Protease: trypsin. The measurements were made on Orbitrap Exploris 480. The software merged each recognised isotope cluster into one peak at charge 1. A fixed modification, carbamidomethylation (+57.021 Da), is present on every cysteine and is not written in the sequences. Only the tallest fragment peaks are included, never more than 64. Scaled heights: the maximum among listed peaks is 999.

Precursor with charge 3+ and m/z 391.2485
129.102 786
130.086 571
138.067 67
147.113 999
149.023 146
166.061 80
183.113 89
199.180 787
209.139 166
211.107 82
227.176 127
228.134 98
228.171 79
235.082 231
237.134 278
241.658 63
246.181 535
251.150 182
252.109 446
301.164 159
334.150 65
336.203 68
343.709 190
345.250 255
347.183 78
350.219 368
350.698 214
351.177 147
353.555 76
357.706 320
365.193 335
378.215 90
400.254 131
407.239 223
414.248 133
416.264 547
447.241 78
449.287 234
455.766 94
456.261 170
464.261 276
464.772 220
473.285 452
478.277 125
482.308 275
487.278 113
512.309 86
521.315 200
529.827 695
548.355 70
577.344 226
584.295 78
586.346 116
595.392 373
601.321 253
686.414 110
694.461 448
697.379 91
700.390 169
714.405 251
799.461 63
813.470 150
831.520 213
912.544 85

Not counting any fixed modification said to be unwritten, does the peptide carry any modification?
The answer is no.

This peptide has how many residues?
Its length is 10 residues.

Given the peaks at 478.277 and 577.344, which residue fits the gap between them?
The gap equals 99.067 and corresponds to valine (V), which has a residue mass of 99.068.

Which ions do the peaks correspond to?
y1-H2O 129.102, y1-NH3 130.086, y1 147.113, a2 199.180, internal HV-CO 209.139, b2 227.176, internal LN 228.134, y2-H2O 228.171, internal HV 237.134, y4^2 241.658, y2 246.181, internal LH 251.150, internal NH 252.109, internal HVV 336.203, y3 345.250, internal HVL 350.219, internal NHV 351.177, y9^3 353.555, internal LNH 365.193, b7^2 414.248, y7^2 416.264, internal VLHV 449.287, internal LNHV 464.261, y8-NH3^2 464.772, y8^2 473.285, b4 478.277, y4 482.308, internal HVLH 487.278, y9-NH3^2 521.315, y9^2 529.827, b5 577.344, y5 595.392, y6 694.461, y7 831.520

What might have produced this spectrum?
ILNHVLHVVK, probability 0.99